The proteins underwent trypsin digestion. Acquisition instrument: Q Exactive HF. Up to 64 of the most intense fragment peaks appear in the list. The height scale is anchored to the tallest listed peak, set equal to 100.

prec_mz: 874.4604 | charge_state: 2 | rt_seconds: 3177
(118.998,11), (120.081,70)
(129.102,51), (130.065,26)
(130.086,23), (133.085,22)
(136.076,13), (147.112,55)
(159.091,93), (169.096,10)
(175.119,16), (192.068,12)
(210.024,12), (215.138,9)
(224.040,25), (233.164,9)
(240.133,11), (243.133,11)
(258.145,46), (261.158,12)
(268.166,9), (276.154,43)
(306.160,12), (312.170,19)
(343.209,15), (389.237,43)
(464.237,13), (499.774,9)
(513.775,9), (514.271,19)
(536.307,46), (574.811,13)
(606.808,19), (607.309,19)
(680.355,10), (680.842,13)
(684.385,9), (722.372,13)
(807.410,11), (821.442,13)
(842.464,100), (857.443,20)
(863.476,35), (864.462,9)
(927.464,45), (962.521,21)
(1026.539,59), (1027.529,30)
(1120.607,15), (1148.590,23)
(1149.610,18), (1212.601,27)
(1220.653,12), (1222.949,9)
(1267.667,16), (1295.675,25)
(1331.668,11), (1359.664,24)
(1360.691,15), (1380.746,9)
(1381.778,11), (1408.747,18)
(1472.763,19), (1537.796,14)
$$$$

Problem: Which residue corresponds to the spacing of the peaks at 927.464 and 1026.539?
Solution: The spacing of 99.075 matches valine (V), whose residue mass is 99.068.

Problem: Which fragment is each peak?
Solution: y1+ +K at 147.11 | y2+ +E at 276.15 | y3+ +L at 389.24 | y4+ +F at 536.31 | y5+ +W at 722.37 | y6+ +V at 821.44 | b6+ at 684.39 | b8+ +QD at 927.46 | b8++ at 464.24 | b9+ +V at 1026.54 | b9++ at 513.78 | b10+ +W at 1212.60 | b10++ at 606.81 | b11+ +F at 1359.66 | b11++ at 680.36 | b12+ +L at 1472.76 | y1-H2O+ at 129.10 | y1-NH3+ at 130.09 | y2-H2O+ at 258.15 | b11-CH4SO+ at 1295.68 | precursor-CH4SO++ at 842.46 | int LE-CO at 215.14 | int FL-CO at 233.16 | int LE at 243.13 | int FL at 261.16 | immonium F at 120.08 | immonium W at 159.09 | b10++ isotope at 607.31

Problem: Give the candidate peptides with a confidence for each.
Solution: RGPM[Oxidation]LLQDVWFLEK (0.99)

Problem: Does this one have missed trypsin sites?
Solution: 1, located after R1.

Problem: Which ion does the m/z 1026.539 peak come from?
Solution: For m/z 1026.539, the assignment is b9+: the first 9 residues (RGPMLLQDV), charge 1+.